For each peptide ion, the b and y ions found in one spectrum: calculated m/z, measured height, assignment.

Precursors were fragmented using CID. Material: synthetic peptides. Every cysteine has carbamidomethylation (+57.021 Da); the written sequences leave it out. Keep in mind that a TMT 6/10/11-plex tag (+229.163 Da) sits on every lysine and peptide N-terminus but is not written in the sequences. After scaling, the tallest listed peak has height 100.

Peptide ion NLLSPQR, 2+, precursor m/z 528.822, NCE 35
175.119 : 20 <y(1)+>; 303.178 : 1 <y(2)+>; 344.213 : 28 <b(1)+>; 357.219 : 2 <y(6)++>; 400.230 : 15 <y(3)+>
457.297 : 37 <b(2)+>; 487.262 : 23 <y(4)+>; 570.381 : 54 <b(3)+>; 600.346 : 29 <y(5)+>; 657.413 : 100 <b(4)+>
713.430 : 34 <y(6)+>; 754.466 : 2 <b(5)+>; 882.525 : 37 <b(6)+>

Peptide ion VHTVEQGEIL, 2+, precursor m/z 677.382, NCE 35
398.232 : 1 <b(5)++>; 462.261 : 10 <b(6)++>; 466.298 : 2 <b(2)+>; 490.772 : 5 <b(7)++>; 555.293 : 100 <b(8)++>
559.309 : 2 <y(5)+>; 567.345 : 2 <b(3)+>; 611.835 : 62 <b(9)++>; 666.414 : 5 <b(4)+>; 795.456 : 8 <b(5)+>
923.515 : 4 <b(6)+>; 980.536 : 1 <b(7)+>; 1109.579 : 4 <b(8)+>

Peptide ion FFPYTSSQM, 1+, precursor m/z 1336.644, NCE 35
377.239 : 8 <b(1)+>; 524.307 : 68 <b(2)+>; 553.229 : 5 <y(5)+>; 621.360 : 7 <b(3)+>; 716.292 : 1 <y(6)+>
784.423 : 42 <b(4)+>; 813.345 : 46 <y(7)+>; 885.471 : 48 <b(5)+>; 960.413 : 55 <y(8)+>; 972.503 : 42 <b(6)+>
1059.535 : 38 <b(7)+>; 1187.593 : 100 <b(8)+>

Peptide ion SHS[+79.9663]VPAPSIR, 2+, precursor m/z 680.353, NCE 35
272.166 : 2 <y(5)++>; 288.203 : 3 <y(2)+>; 317.202 : 5 <b(1)+>; 375.235 : 2 <y(3)+>; 409.194 : 2 <b(5)++>
444.713 : 4 <b(6)++>; 454.261 : 9 <b(2)+>; 472.288 : 13 <y(4)+>; 493.239 : 1 <b(7)++>; 522.255 : 5 <y(9)++>
536.755 : 2 <b(8)++>; 543.325 : 4 <y(5)+>; 593.297 : 11 <b(9)++>; 621.260 : 5 <b(3)+>; 640.378 : 100 <y(6)+>
720.328 : 4 <b(4)+>; 739.446 : 30 <y(7)+>; 817.381 : 3 <b(5)+>; 888.418 : 7 <b(6)+>; 906.444 : 6 <y(8)+>
985.471 : 3 <b(7)+>; 1043.503 : 4 <y(9)+>; 1185.587 : 7 <b(9)+>

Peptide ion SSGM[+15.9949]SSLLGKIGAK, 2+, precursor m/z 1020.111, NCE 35
317.202 : 6 <b(1)+>; 376.276 : 36 <y(1)+>; 404.234 : 5 <b(2)+>; 447.313 : 14 <y(2)+>; 461.256 : 5 <b(3)+>
504.334 : 81 <y(3)+>; 572.895 : 12 <y(7)++>; 608.291 : 6 <b(4)+>; 617.418 : 50 <y(4)+>; 629.437 : 12 <y(8)++>
672.953 : 14 <y(9)++>; 695.323 : 7 <b(5)+>; 711.905 : 17 <b(10)++>; 716.469 : 11 <y(10)++>; 768.447 : 19 <b(11)++>
782.355 : 12 <b(6)+>; 789.986 : 12 <y(11)++>; 796.958 : 8 <b(12)++>; 818.497 : 35 <y(12)++>; 832.476 : 34 <b(13)++>
862.013 : 38 <y(13)++>; 895.439 : 43 <b(7)+>; 974.676 : 36 <y(5)+>; 1008.523 : 21 <b(8)+>; 1031.698 : 100 <y(6)+>
1065.545 : 9 <b(9)+>; 1144.782 : 47 <y(7)+>; 1257.866 : 19 <y(8)+>; 1344.898 : 20 <y(9)+>; 1422.803 : 25 <b(10)+>
1431.930 : 15 <y(10)+>; 1535.887 : 32 <b(11)+>; 1592.908 : 6 <b(12)+>; 1635.987 : 6 <y(12)+>; 1663.945 : 13 <b(13)+>
1723.019 : 3 <y(13)+>

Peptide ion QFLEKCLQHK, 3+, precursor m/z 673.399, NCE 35
257.171 : 3 <y(2)++>; 358.229 : 20 <b(1)+>; 376.276 : 57 <y(1)+>; 377.742 : 7 <y(4)++>; 457.758 : 4 <y(5)++>
505.297 : 17 <b(2)+>; 513.335 : 66 <y(2)+>; 552.845 : 26 <b(5)++>; 618.381 : 22 <b(3)+>; 632.860 : 39 <b(6)++>
636.387 : 52 <y(6)++>; 641.393 : 56 <y(3)+>; 689.402 : 31 <b(7)++>; 700.908 : 17 <y(7)++>; 747.424 : 29 <b(4)+>
753.431 : 91 <b(8)++>; 754.477 : 36 <y(4)+>; 757.450 : 26 <y(8)++>; 821.961 : 35 <b(9)++>; 830.984 : 100 <y(9)++>
914.508 : 14 <y(5)+>; 1104.682 : 2 <b(5)+>; 1377.797 : 1 <b(7)+>; 1505.855 : 4 <b(8)+>

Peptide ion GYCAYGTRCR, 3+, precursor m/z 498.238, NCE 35
175.119 : 14 <y(1)+>; 246.129 : 3 <y(3)++>; 287.192 : 5 <b(1)+>; 296.653 : 5 <y(4)++>; 325.164 : 8 <y(5)++>
335.150 : 18 <y(2)+>; 406.695 : 12 <y(6)++>; 442.214 : 14 <y(7)++>; 450.255 : 27 <b(2)+>; 491.251 : 6 <y(3)+>
522.229 : 8 <y(8)++>; 579.782 : 26 <b(8)++>; 592.298 : 5 <y(4)+>; 603.761 : 9 <y(9)++>; 610.286 : 38 <b(3)+>
649.320 : 10 <y(5)+>; 659.797 : 42 <b(9)++>; 681.323 : 100 <b(4)+>; 812.383 : 35 <y(6)+>; 844.386 : 14 <b(5)+>
883.420 : 5 <y(7)+>; 901.408 : 5 <b(6)+>

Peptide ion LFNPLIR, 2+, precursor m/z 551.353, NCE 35
175.119 : 24 <y(1)+>; 288.203 : 3 <y(2)+>; 343.254 : 27 <b(1)+>; 490.323 : 16 <b(2)+>; 498.340 : 17 <y(4)+>
604.366 : 100 <b(3)+>; 612.383 : 15 <y(5)+>; 701.418 : 4 <b(4)+>; 759.451 : 62 <y(6)+>; 814.502 : 73 <b(5)+>
927.586 : 58 <b(6)+>

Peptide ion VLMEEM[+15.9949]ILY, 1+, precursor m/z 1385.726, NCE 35
442.323 : 4 <b(2)+>; 573.363 : 6 <b(3)+>; 702.406 : 15 <b(4)+>; 831.448 : 28 <b(5)+>; 978.484 : 37 <b(6)+>
1057.494 : 1 <y(8)+>; 1091.568 : 73 <b(7)+>; 1204.652 : 100 <b(8)+>

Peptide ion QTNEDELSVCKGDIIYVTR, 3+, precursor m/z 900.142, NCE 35
358.229 : 11 <b(1)+>; 375.235 : 3 <y(3)+>; 440.250 : 1 <y(7)++>; 459.276 : 3 <b(2)+>; 538.298 : 9 <y(4)+>
573.319 : 7 <b(3)+>; 647.390 : 5 <y(9)++>; 651.382 : 6 <y(5)+>; 702.362 : 9 <b(4)+>; 727.405 : 14 <y(10)++>
764.466 : 60 <y(6)+>; 776.940 : 18 <y(11)++>; 817.389 : 50 <b(5)+>; 820.456 : 16 <y(12)++>; 876.998 : 33 <y(13)++>
879.493 : 24 <y(7)+>; 881.956 : 35 <b(11)++>; 910.467 : 2 <b(12)++>; 936.515 : 13 <y(8)+>; 941.519 : 59 <y(14)++>
946.432 : 17 <b(6)+>; 967.980 : 100 <b(13)++>; 999.032 : 18 <y(15)++>; 1024.522 : 21 <b(14)++>; 1059.516 : 12 <b(7)+>
1063.554 : 5 <y(16)++>; 1081.064 : 22 <b(15)++>; 1120.575 : 11 <y(17)++>; 1146.548 : 5 <b(8)+>; 1162.596 : 28 <b(16)++>
1171.099 : 37 <y(18)++>; 1212.130 : 8 <b(17)++>; 1245.616 : 5 <b(9)+>; 1262.654 : 34 <b(18)++>; 1293.773 : 4 <y(9)+>
1405.647 : 4 <b(10)+>; 1453.803 : 6 <y(10)+>; 1552.872 : 3 <y(11)+>; 1639.904 : 5 <y(12)+>